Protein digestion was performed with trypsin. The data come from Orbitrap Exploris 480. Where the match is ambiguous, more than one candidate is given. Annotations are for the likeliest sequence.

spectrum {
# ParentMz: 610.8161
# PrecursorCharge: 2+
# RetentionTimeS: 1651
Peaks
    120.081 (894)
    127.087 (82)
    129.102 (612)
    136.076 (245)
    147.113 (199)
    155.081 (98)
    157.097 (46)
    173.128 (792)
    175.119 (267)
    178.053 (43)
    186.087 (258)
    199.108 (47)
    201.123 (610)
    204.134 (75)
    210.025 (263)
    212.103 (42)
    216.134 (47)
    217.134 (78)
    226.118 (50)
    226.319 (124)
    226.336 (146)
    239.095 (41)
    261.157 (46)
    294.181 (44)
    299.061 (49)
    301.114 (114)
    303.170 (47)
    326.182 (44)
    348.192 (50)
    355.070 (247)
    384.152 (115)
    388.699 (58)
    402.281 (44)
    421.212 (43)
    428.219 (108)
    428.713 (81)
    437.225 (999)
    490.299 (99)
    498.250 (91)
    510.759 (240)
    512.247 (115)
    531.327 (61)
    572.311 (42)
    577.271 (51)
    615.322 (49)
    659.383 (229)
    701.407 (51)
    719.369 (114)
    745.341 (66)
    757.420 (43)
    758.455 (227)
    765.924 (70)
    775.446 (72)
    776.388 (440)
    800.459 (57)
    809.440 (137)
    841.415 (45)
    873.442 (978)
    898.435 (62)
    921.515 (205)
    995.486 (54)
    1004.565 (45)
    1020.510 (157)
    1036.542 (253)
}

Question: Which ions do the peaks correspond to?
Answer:
- y1, 147.113
- y2, 261.157
- y4, 490.299
- y7, 719.369
- y8, 776.388
- y8++, 388.699
- y9, 873.442
- y9++, 437.225
- y10, 1020.510
- y10++, 510.759
- b2, 201.123
- b3, 348.192
- y1-H2O, 129.102
- y9-H2O++, 428.219
- y9-NH3++, 428.713
- b9-H2O, 841.415
- b9-H2O++, 421.212
- a2, 173.128
- int. PG-CO, 127.087
- int. PG, 155.081
- int. PGG, 212.103
- int. PGGGD, 384.152
- int. PGGGDK, 512.247
- immonium F, 120.081

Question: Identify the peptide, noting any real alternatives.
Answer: SIFPGGGDKTNK
How sure: confident

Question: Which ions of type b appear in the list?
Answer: b2 and b3.

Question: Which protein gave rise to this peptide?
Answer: Serine/threonine-protein kinase PAK 3 (Pak3, Q62829), residues 50 to 61.